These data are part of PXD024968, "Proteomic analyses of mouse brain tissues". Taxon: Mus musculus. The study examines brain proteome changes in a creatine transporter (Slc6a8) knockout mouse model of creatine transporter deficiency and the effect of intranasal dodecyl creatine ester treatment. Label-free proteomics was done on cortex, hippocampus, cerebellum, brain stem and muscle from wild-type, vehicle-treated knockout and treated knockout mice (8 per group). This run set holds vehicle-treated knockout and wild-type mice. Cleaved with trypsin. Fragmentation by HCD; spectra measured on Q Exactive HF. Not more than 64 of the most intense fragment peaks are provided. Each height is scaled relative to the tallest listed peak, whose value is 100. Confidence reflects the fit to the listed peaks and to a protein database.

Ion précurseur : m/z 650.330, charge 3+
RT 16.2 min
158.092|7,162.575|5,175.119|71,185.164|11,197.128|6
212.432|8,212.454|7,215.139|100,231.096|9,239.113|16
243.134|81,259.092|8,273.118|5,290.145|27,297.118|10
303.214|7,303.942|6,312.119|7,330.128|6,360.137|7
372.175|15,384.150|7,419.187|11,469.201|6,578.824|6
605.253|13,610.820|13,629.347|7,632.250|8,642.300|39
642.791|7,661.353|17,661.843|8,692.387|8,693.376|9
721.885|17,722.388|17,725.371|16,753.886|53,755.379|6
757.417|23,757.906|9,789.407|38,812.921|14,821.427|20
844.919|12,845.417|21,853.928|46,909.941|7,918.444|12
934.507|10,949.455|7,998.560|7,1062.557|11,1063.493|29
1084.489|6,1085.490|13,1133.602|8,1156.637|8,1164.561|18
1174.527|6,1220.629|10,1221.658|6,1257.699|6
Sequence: LEEAGGATSAQIEM(+15.99)NKKR (confidence 0.99)
Modifications: oxidation on M14; Calculated mass: 1947.9684 Da; Order not shown by the fragments: G6-A7, M14-K16
Matched peaks:
m/z 215.14: a_2+
m/z 243.13: b_2+
m/z 175.12: y_1+
m/z 753.89: y_14++
m/z 853.93: y_16++
m/z 789.41: y_15++
m/z 845.42: y_16-NH3++
m/z 821.43: y_6+
m/z 661.35: y_11++
m/z 721.89: y_14-CH4SO++
m/z 722.39: y_14-CH4SO++ isotope
m/z 725.37: y_13++
m/z 372.18: b_3+
m/z 610.82: y_10++
m/z 844.92: y_16-H2O++
m/z 918.44: y_17++
m/z 1062.56: y_8+
m/z 1220.63: y_10+
m/z 934.51: y_7+
m/z 693.38: y_13-CH4SO++
m/z 231.10: internal EE-CO
m/z 259.09: internal EE
m/z 1156.64: y_10-CH4SO+
m/z 692.39: y_5+
m/z 1133.60: y_9+
m/z 629.35: y_11-CH4SO++
m/z 909.94: y_17-NH3++
m/z 303.21: y_2+
m/z 312.12: internal EEA-H2O
m/z 158.09: y_1-NH3+
m/z 578.82: y_10-CH4SO++
m/z 330.13: internal EEA